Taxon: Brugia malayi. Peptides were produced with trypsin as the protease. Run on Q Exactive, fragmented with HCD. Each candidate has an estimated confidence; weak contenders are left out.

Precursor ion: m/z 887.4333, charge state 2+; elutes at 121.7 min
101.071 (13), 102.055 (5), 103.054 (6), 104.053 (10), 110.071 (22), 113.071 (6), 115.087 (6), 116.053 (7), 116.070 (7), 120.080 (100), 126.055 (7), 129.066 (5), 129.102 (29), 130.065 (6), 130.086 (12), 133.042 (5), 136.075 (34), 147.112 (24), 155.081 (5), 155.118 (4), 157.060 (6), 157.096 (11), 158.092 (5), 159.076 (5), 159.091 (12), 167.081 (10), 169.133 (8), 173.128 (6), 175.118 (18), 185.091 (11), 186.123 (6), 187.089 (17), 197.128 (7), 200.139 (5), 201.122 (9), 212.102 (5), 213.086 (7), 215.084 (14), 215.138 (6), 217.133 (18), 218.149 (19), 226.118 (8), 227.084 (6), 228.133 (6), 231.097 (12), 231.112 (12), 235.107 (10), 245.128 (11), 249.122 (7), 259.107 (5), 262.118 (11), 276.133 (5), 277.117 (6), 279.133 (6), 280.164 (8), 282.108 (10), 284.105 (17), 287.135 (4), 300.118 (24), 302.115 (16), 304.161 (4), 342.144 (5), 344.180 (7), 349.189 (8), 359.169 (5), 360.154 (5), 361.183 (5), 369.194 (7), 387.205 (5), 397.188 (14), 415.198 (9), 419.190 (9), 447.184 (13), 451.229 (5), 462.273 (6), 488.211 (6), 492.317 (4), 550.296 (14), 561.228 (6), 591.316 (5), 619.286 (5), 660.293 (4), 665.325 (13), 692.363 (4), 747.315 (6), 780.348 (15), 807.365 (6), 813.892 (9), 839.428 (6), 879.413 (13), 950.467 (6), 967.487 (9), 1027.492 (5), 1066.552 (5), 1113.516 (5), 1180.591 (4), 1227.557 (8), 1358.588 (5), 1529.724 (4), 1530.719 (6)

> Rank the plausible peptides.
FPSDFNVQFTELMAK, probability 98%

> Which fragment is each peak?
mz,ion
147.112,y1
218.149,y2
349.189,y3
462.273,y4
591.316,y5
692.363,y6
839.428,y7
967.487,y8
1066.552,y9
1180.591,y10
1529.724,y13
813.892,y14++
245.128,b2
447.184,b4
807.365,b7
129.102,y1-H2O
130.086,y1-NH3
200.139,y2-H2O
201.122,y2-NH3
950.467,y8-NH3
217.133,a2
304.161,a3
419.190,a4
282.108,int(PSD-H2O)
300.118,int(PSD)
344.180,int(TEL)
361.183,int(FNV)
561.228,int(PSDFN)
660.293,int(PSDFNV)
101.071,imm Q
102.055,imm E
104.053,imm M
120.080,imm F
1530.719,y13 iso1

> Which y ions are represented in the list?
y1, y2, y3, y4, y5, y6, y7, y8, y9, y10, y13 and y14.

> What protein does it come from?
BMA-MIF-2, isoform d (Bma-mif-2, A0A1U7F0U1), residues 42 to 56; the same sequence is also encoded elsewhere (other genes: 1).